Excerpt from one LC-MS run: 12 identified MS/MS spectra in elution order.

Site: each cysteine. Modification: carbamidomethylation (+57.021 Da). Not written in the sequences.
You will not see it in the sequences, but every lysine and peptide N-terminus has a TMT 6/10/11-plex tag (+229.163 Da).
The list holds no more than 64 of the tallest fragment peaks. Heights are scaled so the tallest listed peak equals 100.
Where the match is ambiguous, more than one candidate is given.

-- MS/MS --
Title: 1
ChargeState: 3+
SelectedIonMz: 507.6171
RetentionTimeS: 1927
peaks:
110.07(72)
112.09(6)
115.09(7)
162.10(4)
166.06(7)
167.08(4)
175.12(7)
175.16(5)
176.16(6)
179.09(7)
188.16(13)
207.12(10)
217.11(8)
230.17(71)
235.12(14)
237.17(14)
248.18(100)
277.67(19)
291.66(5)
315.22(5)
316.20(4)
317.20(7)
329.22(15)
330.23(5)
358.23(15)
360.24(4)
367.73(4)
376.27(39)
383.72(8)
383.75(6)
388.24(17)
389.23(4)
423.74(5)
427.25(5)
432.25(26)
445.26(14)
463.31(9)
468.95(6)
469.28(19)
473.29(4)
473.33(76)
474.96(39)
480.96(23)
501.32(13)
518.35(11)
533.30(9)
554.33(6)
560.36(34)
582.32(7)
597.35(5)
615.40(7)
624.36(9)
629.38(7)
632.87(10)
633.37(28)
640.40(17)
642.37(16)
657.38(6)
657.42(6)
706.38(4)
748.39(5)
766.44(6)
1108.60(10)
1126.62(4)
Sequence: SAIRHS[Phospho]PSK (0.99)
Precursor mass error: +1.1 ppm; Explained intensity: 50%; Protein: Microtubule cross-linking factor 2 (MTCL2, O94964)
Peak assignments:
110.07  imm. H
112.09  imm. R-NH3
230.17  intact tag
317.20  b1
329.22  b4^2
360.24  a2
376.27  y1
383.72  y5-H3PO4^2
388.24  b2
389.23  b5-NH3^2
432.25  b6-H3PO4^2
463.31  y2
473.33  a3
474.96  precursor-H3PO4^3
501.32  b3
560.36  y3
629.38  y4-H3PO4
640.40  b4-NH3
657.42  b4
766.44  y5-H3PO4

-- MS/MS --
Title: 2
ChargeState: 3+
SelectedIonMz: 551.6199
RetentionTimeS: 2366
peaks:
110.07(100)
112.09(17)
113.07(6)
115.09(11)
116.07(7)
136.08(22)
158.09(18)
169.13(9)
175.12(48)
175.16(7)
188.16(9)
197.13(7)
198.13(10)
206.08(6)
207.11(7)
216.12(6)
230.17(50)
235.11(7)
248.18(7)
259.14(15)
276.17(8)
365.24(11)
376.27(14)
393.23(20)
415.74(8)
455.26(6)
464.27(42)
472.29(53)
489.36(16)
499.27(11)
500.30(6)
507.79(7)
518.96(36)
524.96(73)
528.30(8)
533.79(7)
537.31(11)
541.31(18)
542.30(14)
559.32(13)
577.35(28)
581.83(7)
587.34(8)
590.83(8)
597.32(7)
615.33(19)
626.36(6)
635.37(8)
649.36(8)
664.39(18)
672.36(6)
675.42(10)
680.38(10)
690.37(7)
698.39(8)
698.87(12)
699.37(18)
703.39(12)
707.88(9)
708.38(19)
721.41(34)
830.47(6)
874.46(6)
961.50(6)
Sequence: YALSGHRS[Phospho]PVTR (0.99)
Precursor mass error: -1.2 ppm; Explained intensity: 59%; Protein: Platelet-activating factor acetylhydrolase IB subunit beta (PAFAH1B1, P43034)
Peak assignments:
110.07  imm. H
112.09  imm. R-NH3
136.08  imm. Y
158.09  y1-NH3
169.13  internal PV-CO
175.12  y1
197.13  internal PV
230.17  intact tag
259.14  y2-NH3
276.17  y2
365.24  a1
393.23  b1
455.26  y4-NH3
464.27  b2
472.29  y4
499.27  b7-NH3^2
507.79  b7^2
518.96  precursor-H3PO4^3
541.31  y5-H3PO4
542.30  b8-H3PO4^2
577.35  b3
581.83  y11-H3PO4^2
664.39  b4
703.39  b5-H2O
721.41  b5

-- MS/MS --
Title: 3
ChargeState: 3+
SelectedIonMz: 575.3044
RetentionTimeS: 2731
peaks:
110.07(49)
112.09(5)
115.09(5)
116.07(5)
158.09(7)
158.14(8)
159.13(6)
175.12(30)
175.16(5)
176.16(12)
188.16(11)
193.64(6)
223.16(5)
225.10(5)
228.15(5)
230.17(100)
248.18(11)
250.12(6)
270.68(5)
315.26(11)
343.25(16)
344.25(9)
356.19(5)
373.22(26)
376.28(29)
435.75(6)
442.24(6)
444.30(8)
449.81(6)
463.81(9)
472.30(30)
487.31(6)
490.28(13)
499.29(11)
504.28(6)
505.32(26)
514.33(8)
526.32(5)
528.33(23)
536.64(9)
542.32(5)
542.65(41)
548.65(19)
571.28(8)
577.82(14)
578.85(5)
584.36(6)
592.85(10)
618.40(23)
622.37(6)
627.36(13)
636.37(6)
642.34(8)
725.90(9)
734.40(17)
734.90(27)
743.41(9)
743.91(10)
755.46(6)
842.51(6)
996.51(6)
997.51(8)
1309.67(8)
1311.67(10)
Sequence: LEPKEES[Phospho]PTR (0.99)
Precursor mass error: -2.6 ppm; Explained intensity: 45%; Protein: NAD-dependent protein deacylase sirtuin-6 (SIRT6, Q8N6T7)
Peak assignments:
112.09  imm. R-NH3
158.09  y1-NH3
175.12  y1
230.17  intact tag
315.26  a1
343.25  b1
356.19  y3-NH3
373.22  y3
442.24  y4-H3PO4
444.30  a2
463.81  b4^2
472.30  b2
528.33  b5^2
542.65  precursor-H3PO4^3
571.28  y5-H3PO4
577.82  y8-H3PO4^2
584.36  internal EPK
592.85  b6^2
627.36  b7-H3PO4^2
642.34  y9-H3PO4^2

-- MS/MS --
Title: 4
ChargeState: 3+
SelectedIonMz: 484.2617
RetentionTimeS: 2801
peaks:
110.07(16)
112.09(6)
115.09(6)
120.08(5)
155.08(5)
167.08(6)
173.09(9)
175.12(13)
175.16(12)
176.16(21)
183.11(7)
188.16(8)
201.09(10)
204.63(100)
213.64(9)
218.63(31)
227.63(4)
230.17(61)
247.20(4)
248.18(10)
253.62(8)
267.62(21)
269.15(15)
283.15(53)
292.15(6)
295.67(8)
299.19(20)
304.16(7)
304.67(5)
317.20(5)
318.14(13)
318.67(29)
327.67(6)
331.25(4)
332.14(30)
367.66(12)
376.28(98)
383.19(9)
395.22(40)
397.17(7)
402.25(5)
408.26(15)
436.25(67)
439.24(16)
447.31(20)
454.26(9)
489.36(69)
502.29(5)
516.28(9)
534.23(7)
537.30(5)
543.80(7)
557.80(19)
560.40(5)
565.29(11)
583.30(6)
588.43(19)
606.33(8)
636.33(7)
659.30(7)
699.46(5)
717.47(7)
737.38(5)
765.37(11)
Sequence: S[Phospho]HEAEVLK (0.99)
Precursor mass error: -0.1 ppm; Explained intensity: 54%; Protein: Stathmin (STMN1, P16949)
Peak assignments:
110.07  imm. H
173.09  internal EA-CO
201.09  internal EA
218.63  b2-H3PO4^2
230.17  intact tag
267.62  b2^2
283.15  b3-H3PO4^2
318.67  b4-H3PO4^2
332.14  b3^2
367.66  b4^2
376.28  y1
383.19  b5-H3PO4^2
397.17  b1
436.25  b2-H3PO4
489.36  y2
534.23  b2
565.29  b3-H3PO4
588.43  y3
636.33  b4-H3PO4
699.46  y4-H2O
717.47  y4
765.37  b5-H3PO4

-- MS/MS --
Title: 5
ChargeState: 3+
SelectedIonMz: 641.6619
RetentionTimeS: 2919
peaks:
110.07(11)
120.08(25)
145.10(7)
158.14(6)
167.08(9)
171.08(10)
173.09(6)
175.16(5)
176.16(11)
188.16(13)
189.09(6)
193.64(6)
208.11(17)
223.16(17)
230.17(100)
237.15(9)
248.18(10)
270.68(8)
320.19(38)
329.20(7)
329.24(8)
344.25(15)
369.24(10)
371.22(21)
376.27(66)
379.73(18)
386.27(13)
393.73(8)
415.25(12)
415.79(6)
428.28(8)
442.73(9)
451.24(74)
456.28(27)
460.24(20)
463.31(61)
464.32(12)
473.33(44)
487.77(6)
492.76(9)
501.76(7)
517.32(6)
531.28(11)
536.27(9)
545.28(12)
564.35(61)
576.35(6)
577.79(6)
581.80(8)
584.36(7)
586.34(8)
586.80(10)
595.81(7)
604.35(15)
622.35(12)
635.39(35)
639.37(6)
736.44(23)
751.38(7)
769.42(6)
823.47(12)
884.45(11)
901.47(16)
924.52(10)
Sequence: RSPS[Phospho]FDTSTATSK (0.98)
Precursor mass error: +4.5 ppm; Explained intensity: 60%; Protein: Protein dispatched homolog 2 (DISP2, A7MBM2)
Peak assignments:
120.08  imm. F
145.10  internal TA-CO
171.08  internal TS-H2O
173.09  internal TA
189.09  internal TS
193.64  b1^2
230.17  intact tag
237.15  b2^2
320.19  b4-H3PO4^2
376.27  y1
386.27  b1
393.73  b5-H3PO4^2
451.24  b6-H3PO4^2
456.28  b2-NH3
463.31  y2
501.76  b7-H3PO4^2
545.28  b8-H3PO4^2
564.35  y3
595.81  b9-H3PO4^2
635.39  y4
639.37  b4-H3PO4
736.44  y5
823.47  y6
901.47  b6-H3PO4
924.52  y7

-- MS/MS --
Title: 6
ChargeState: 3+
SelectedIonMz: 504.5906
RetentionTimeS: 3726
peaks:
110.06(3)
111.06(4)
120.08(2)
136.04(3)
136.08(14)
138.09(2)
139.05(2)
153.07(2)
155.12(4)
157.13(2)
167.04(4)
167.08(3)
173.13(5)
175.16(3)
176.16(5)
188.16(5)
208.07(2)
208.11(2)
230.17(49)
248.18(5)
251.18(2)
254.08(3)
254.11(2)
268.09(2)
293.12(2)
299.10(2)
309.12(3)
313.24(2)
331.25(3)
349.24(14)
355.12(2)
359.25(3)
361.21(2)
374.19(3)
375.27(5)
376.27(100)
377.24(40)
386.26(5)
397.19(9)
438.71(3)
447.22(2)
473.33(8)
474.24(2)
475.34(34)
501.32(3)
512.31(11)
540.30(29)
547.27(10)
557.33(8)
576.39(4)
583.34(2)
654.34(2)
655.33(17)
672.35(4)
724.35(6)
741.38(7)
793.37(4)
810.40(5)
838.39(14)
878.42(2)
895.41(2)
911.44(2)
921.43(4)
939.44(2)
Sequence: FYDS[Phospho]NTVK (0.98)
Precursor mass error: +1.7 ppm; Explained intensity: 66%; Protein: Serine/threonine-protein kinase PAK 2 (PAK2, Q13177)
Peak assignments:
120.08  imm. F
136.08  imm. Y
230.17  intact tag
349.24  a1
359.25  y1-NH3
376.27  y1
377.24  b1
475.34  y2
512.31  a2
540.30  b2
576.39  y3
655.33  b3
724.35  b4-H3PO4
838.39  b5-H3PO4
939.44  b6-H3PO4

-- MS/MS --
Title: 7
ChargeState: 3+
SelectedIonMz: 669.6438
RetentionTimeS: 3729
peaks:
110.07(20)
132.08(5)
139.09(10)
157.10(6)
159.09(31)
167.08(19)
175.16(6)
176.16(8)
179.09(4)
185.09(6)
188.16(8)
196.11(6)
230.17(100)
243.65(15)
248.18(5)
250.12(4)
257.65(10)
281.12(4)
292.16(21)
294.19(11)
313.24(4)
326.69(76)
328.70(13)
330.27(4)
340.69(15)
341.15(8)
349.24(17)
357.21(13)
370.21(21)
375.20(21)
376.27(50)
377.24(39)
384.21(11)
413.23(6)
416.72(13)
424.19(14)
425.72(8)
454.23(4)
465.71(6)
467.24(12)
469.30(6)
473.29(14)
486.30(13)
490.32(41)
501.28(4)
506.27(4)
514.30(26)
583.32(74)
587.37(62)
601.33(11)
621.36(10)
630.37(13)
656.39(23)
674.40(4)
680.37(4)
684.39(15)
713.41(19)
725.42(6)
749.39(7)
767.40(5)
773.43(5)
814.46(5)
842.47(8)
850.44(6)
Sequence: FHS[Phospho]PSTTWS[Phospho]PNK (0.90); FHS[Phospho]PSTT[Phospho]WSPNK (0.05)
The peaks do not settle the modification site.
Precursor mass error: -0.5 ppm; Explained intensity: 64%; Protein: Protein SCAF11 (SCAF11, Q99590)
Peak assignments (first sequence):
110.07  imm. H
157.10  internal PS-CO
159.09  imm. W
167.08  internal PS-H2O
185.09  internal PS
230.17  intact tag
257.65  b2^2
292.16  b3-H3PO4^2
294.19  y3^2
328.70  y4-H3PO4^2
340.69  b4-H3PO4^2
341.15  b3^2
349.24  a1
376.27  y1
377.24  b1
384.21  b5-H3PO4^2
424.19  b5-H2O^2
473.29  y2-NH3
486.30  a2
490.32  y2
514.30  b2
583.32  b3-H3PO4
587.37  y3
656.39  y4-H3PO4
680.37  b4-H3PO4
767.40  b5-H3PO4
842.47  y5-H3PO4

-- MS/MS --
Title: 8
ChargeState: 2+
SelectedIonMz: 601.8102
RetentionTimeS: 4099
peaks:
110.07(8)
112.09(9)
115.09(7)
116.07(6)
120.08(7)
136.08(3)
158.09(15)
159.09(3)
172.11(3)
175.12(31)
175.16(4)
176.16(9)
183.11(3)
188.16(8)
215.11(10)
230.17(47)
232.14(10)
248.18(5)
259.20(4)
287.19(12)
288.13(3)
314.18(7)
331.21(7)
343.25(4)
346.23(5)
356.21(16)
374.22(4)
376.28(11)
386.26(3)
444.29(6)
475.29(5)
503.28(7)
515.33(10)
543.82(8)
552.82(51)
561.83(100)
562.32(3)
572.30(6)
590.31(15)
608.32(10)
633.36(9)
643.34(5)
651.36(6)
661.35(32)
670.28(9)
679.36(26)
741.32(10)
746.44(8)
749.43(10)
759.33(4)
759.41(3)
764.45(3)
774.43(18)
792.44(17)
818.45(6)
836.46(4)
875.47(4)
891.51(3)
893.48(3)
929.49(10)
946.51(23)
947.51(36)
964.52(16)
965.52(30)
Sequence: GS[Phospho]FSALVGR (0.99)
Precursor mass error: -0.1 ppm; Explained intensity: 45%; Protein: Cullin-4A (CUL4A, Q13619)
Peak assignments:
112.09  imm. R-NH3
120.08  imm. F
158.09  y1-NH3
175.12  y1
215.11  y2-NH3
230.17  intact tag
232.14  y2
259.20  a1
287.19  b1
314.18  y3-NH3
331.21  y3
356.21  b2-H3PO4
444.29  y4
503.28  b3-H3PO4
515.33  y5
552.82  precursor-H3PO4^2
590.31  b4-H3PO4
661.35  b5-H3PO4
670.28  b4-H2O
741.32  b5-H2O
749.43  y7
759.33  b5
774.43  b6-H3PO4
818.45  y8-H3PO4

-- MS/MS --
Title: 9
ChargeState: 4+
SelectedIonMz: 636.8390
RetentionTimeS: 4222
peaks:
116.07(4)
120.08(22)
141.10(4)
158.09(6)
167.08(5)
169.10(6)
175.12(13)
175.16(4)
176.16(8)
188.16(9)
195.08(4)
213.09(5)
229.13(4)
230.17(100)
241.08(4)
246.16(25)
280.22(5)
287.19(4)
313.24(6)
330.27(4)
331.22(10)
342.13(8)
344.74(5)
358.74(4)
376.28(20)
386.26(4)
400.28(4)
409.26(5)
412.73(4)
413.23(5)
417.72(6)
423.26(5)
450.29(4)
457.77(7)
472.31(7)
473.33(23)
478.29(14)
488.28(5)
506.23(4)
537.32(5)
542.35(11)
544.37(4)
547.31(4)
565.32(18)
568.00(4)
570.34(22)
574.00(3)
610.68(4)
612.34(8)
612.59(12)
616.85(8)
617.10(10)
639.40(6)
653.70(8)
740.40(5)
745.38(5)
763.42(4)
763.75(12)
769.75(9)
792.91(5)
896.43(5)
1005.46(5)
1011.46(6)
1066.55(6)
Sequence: KEES[Phospho]LGKMEQELEAR (0.99)
Precursor mass error: -0.2 ppm; Explained intensity: 35%; Protein: Golgin subfamily A member 1 (GOLGA1, Q92805)
Peak assignments:
158.09  y1-NH3
175.12  y1
229.13  y2-NH3
230.17  intact tag
246.16  y2
358.74  b2^2
423.26  b3^2
457.77  b4-H3PO4^2
488.28  y4
612.34  precursor-H3PO4^4
612.59  precursor-H3PO4^4 isotope
745.38  y6
1005.46  y8

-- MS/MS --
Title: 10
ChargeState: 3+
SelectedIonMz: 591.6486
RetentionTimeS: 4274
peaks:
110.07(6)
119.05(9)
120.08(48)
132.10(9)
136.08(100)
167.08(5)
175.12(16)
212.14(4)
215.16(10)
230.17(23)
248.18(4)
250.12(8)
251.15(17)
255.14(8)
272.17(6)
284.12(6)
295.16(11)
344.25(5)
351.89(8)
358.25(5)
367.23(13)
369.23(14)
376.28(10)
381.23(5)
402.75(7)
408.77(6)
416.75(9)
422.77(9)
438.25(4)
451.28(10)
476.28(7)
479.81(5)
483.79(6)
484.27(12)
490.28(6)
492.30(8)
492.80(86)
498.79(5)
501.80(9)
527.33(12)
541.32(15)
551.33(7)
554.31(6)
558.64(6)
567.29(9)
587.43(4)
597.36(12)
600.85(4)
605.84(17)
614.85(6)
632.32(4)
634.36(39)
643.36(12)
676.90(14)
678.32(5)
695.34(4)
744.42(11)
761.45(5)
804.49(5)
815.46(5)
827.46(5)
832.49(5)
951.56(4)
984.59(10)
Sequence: KQEGT[Phospho]PEGLYL (0.99)
Precursor mass error: +4.3 ppm; Explained intensity: 45%; Protein: 26S proteasome regulatory subunit 4 (PSMC1, P62191)
Peak assignments:
132.10  y1
136.08  imm. Y
230.17  intact tag
284.12  internal PEG
295.16  y2
358.25  b2^2
422.77  b3^2
451.28  b4^2
492.80  b5-H3PO4^2
541.32  b6-H3PO4^2
587.43  b1
605.84  b7-H3PO4^2
634.36  b8-H3PO4^2
984.59  b5-H3PO4

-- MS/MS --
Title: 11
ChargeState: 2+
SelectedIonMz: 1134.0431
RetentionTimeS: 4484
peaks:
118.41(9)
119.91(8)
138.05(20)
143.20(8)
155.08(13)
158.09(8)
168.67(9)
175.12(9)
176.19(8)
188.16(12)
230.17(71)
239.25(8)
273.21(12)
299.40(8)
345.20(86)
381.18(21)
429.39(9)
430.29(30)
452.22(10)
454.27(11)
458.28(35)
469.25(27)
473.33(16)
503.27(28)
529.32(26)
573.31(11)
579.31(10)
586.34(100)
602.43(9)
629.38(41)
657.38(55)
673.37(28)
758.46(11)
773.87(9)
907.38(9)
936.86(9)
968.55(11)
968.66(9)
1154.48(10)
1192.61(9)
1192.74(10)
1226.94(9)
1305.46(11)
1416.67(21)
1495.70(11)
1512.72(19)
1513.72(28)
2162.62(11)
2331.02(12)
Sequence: DLAGAPPGEVVGCFTPQS[Phospho]R (0.85); DLAGAPPGEVVGCFT[Phospho]PQSR (0.05)
The peaks do not settle the modification site.
Precursor mass error: +2.7 ppm; Explained intensity: 60%; Protein: Plakophilin-3 (PKP3, Q9Y446)
Peak assignments (first sequence):
155.08  internal PG
158.09  y1-NH3
175.12  y1
230.17  intact tag
345.20  b1
381.18  internal PPGE
430.29  a2
458.28  b2
469.25  y4-H3PO4
529.32  b3
579.31  internal PPGEVV
586.34  b4
629.38  a5
657.38  b5
1512.72  y14-H3PO4
1513.72  y14-H3PO4 isotope

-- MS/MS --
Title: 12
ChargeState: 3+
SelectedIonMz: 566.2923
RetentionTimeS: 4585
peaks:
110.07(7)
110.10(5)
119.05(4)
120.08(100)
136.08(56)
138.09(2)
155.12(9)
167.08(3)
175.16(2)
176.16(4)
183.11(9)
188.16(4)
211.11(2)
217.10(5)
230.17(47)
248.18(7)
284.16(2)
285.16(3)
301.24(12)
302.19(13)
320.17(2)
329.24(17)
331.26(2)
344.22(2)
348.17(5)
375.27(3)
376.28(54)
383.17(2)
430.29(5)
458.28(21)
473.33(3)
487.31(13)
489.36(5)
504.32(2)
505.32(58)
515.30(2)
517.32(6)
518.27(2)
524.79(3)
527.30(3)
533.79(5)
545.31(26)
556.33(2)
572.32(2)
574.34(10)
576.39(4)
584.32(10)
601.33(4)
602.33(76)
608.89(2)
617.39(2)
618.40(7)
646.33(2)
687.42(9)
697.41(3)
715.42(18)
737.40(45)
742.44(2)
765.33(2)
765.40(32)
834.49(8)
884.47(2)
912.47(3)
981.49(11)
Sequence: VESGYFS[Phospho]LEK (0.99)
Precursor mass error: +1.4 ppm; Explained intensity: 80%; Protein: Myosin phosphatase Rho-interacting protein (MPRIP, Q6WCQ1)
Peak assignments:
120.08  imm. F
136.08  imm. Y
230.17  intact tag
301.24  a1
329.24  b1
344.22  y4-H3PO4^2
376.28  y1
430.29  a2
458.28  b2
487.31  y2-H2O
505.32  y2
517.32  a3
527.30  b3-H2O
545.31  b3
574.34  a4
584.32  b4-H2O
602.33  b4
618.40  y3
687.42  y4-H3PO4
737.40  a5
765.40  b5
834.49  y5-H3PO4
884.47  a6
912.47  b6
981.49  b7-H3PO4

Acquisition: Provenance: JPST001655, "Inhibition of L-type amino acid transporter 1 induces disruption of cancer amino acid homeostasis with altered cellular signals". This one is from Homo sapiens. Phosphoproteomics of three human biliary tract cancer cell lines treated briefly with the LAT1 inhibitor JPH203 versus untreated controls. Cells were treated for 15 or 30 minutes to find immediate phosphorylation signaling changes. Sample conditions: material: biliary tract cancer cells; strain: KKU-213; time: 30 min; extract: Fe(III)-IMAC phosphopeptide enrichment. Proteins were subjected to digestion with trypsin. Acquisition was done on Q Exactive.